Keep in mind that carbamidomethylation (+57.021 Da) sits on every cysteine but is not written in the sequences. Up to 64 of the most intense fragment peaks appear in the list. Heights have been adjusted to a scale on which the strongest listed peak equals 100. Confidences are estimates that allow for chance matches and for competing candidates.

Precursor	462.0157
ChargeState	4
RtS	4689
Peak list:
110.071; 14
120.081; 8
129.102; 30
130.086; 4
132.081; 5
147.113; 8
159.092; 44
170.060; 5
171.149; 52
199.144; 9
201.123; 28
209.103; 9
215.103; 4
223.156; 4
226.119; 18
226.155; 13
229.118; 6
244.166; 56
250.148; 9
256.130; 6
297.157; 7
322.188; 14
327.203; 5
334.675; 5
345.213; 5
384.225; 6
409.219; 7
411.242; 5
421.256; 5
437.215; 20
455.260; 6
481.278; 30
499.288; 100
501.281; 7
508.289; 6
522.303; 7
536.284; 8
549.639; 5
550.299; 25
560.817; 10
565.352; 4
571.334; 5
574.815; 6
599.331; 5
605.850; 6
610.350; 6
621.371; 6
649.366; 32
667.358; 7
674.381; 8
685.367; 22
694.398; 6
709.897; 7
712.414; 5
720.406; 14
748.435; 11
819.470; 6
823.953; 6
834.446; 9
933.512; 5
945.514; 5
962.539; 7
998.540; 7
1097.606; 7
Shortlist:
* VVDLAHLVANKWPGTPK (confidence 0.99)
PTMs: none; Formula: C86H137N23O22; Theoretical neutral mass: 1844.0309 Da; Explained intensity: 69%; Cleavages seen: 11 of 16; Neutral mass: 1844.034 Da
Annotation: 110.07: imm(H) | 129.10: y1-H2O | 130.09: y1-NH3 | 147.11: y1 | 159.09: imm(W) | 171.15: a2 | 199.14: b2 | 201.12: int. DL-CO | 209.10: int. AH | 215.10: int. VD | 226.16: y2-H2O | 229.12: int. DL | 244.17: y2 | 250.15: y5++ | 256.13: int. PGT | 322.19: int. LAH | 327.20: y3-H2O | 334.68: y6-NH3++ | 345.21: y3 | 384.23: y4-H2O | 421.26: int. AHLV | 437.22: int. DLAH | 481.28: y5-H2O | 499.29: y5 | 549.64: y15+++ | 605.85: y11++ | 667.36: y6-H2O | 674.38: y12++ | 685.37: y6 | 709.90: y13++ | 748.44: b7 | 823.95: y15++ | 998.54: y9 | 1097.61: y10

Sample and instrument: Source organism: Lathyrus oleraceus. Conditions of this sample: material: chloroplast membrane fraction; extract: sucrose gradient membrane fraction, in-gel tryptic digest. For digestion, trypsin was used. Spectra from Orbitrap Eclipse.